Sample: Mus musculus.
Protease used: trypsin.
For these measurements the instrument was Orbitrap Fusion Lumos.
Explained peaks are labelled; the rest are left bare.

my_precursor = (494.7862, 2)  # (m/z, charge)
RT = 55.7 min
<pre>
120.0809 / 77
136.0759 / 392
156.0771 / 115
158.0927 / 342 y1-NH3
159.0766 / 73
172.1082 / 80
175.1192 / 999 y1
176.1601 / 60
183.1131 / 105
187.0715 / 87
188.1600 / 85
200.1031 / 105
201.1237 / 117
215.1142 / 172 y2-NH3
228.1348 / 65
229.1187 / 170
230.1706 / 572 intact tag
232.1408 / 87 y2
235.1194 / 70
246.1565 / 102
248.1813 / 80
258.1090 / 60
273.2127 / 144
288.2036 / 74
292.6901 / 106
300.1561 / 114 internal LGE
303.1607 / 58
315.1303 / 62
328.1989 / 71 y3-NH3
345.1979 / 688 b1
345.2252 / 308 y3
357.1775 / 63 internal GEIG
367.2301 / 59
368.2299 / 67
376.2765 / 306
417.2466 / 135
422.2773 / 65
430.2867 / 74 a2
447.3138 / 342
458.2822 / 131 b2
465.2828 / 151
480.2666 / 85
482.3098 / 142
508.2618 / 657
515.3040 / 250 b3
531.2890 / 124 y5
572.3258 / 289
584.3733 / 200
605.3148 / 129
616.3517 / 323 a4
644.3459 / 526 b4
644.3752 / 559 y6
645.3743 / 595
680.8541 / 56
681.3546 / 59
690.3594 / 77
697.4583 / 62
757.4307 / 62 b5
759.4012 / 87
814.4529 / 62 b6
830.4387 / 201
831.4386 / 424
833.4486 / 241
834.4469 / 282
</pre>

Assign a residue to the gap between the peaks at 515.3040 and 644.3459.
The separation is 129.0419, consistent with glutamate (E) at residue mass 129.0426.

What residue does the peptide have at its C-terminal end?
Arginine, R.

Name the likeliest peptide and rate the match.
  [TMT6plex]-DLGEIGR (confidence 0.99)

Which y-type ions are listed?
y1, y2, y3, y5 and y6.

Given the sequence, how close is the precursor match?
The m/z should be 494.7849 in theory, so the error is +2.7 ppm.

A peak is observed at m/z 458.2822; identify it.
m/z 458.2822 is labelled b2, which refers to the first 2 residues (DL), charge 1+.